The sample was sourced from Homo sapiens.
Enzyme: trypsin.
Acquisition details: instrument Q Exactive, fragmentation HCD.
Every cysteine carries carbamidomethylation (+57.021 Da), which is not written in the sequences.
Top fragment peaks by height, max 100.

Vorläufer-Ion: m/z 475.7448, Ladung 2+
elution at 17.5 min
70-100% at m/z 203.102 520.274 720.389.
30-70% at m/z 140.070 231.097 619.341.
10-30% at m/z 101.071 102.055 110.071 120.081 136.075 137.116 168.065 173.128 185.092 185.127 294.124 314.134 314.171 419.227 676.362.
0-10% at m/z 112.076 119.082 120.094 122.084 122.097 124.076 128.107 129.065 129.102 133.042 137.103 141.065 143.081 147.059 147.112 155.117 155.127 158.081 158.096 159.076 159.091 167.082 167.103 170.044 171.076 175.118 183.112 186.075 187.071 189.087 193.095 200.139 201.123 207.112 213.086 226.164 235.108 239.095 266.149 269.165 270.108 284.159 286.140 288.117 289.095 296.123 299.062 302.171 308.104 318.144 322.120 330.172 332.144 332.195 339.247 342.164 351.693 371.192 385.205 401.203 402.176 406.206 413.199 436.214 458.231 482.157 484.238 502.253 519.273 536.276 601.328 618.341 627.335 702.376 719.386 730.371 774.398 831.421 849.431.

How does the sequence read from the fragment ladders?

Given a precursor m/z of 475.7448 and a charge of 2+, the neutral mass equals 949.475 Da.

y ions, from the C-terminus, starting at water plus a proton (19.018):
y1 185.127: +166.109 = R(+10.01)
y2 332.195: +147.068 = F
y3 419.227: +87.032 = S
y4 520.274: +101.047 = T
y5 619.341: +99.067 = V
y6 720.389: +101.048 = T
y7 849.431: +129.042 = E
End of the y ladder to MH+: 101.05 = T

From a start of one proton (1.007), the b ions read from the N-terminal end:
b2 231.097: +230.090 = a gap that could be E + T, or M + V
b3 332.144: +101.047 = T

Matched to TETVTSFR[+10.0083], 949.474 Da calc.

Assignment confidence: very high
Interpreted peaks: 185.13 (y1) | 332.20 (y2) | 419.23 (y3) | 520.27 (y4) | 619.34 (y5) | 720.39 (y6) | 849.43 (y7) | 231.10 (b2) | 332.14 (b3) | 601.33 (y5-H2O) | 702.38 (y6-H2O) | 351.69 (y6-H2O^2) | 831.42 (y7-H2O) | 213.09 (b2-H2O) | 314.13 (b3-H2O) | 413.20 (b4-H2O) | 203.10 (a2) | 171.08 (int TS-H2O) | 173.13 (int TV-CO) | 183.11 (int TV-H2O) | 189.09 (int TS) | 201.12 (int TV) | 207.11 (int SF-CO) | 235.11 (int SF) | 284.16 (int TVT-H2O) | 302.17 (int TVT) | 102.06 (E immonium) | 120.08 (F immonium)